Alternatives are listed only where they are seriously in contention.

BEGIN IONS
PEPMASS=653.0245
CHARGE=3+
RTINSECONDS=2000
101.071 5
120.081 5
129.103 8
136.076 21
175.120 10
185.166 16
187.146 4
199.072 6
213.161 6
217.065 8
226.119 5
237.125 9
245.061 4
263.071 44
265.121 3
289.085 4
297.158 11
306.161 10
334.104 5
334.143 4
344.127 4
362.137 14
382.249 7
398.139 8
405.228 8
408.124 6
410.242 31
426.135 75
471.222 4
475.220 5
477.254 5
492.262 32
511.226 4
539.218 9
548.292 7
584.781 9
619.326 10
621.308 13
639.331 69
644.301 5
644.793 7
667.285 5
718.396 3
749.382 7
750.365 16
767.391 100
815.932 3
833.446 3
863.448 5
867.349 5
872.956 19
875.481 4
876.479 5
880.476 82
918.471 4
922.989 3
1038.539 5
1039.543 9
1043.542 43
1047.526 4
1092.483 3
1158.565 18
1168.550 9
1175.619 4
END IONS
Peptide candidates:
* LVNDQLVKEAEVAAMQAK - probable
Theoretical neutral mass: 1956.0350 Da
Matched intensity: 11%
Protein: Lon protease (lon, A0A4P6HPL7)
Residues whose order the peaks leave open: L1-V2, D4-V7, A10-E11, M15-K18
Fragment matches: 477.254 is y4; 548.292 is y5; 619.326 is y6; 718.396 is y7; 918.471 is y9; 1047.526 is y10; 1175.619 is y11; 815.932 is y15++; 872.956 is y16++; 213.161 is b2; 129.103 is y1-H2O; 185.166 is a2; 101.071 is imm. Q
Probably co-isolated: M[Oxidation]DYLQFSVMR, 2+, precursor 653.30. Ions: 175.120 is y1; 263.071 is b2; 306.161 is y2; 405.228 is y3; 426.135 is b3; 492.262 is y4; 539.218 is b4; 639.331 is y5; 667.285 is b5; 767.391 is y6; 880.476 is y7; 1043.542 is y8; 1158.565 is y9

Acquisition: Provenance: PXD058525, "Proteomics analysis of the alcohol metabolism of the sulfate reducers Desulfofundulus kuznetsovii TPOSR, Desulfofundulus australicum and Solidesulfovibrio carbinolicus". Recorded for this sample: material: cells; genotype: wild type; treatment: electron donor: methanol; dose: 20 mM; medium: sulfate basal medium with cobalt and vitamin B12; time: mid-exponential phase. Digestion: trypsin. The measurements used Orbitrap Exploris 480 as the mass spectrometer and HCD for fragmentation.